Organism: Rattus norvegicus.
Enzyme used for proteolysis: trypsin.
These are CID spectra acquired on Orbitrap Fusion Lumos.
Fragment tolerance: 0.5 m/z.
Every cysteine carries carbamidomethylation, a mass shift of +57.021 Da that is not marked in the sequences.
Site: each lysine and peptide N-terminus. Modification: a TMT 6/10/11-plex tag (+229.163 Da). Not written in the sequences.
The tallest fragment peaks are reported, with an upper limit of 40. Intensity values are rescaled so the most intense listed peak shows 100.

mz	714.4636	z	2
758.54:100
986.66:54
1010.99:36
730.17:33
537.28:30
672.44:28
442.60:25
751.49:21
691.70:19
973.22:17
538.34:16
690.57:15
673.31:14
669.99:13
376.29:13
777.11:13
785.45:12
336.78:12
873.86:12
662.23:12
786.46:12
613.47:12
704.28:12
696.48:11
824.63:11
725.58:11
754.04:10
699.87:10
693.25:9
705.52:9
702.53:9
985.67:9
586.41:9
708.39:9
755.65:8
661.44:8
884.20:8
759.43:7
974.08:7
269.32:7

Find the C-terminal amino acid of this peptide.
K, lysine.

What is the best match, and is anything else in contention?
VIEALSPIK
Confidence: probable, 95%

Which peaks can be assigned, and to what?
ion	m/z
y1	376.29
y3	586.41
b5	755.65
b6-H2O	824.63
y7	986.66

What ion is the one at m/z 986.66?
m/z 986.66: y7, the last 7 residues (EALSPIK), charge 1+.

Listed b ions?
b5.

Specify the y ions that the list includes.
y1, y3 and y7.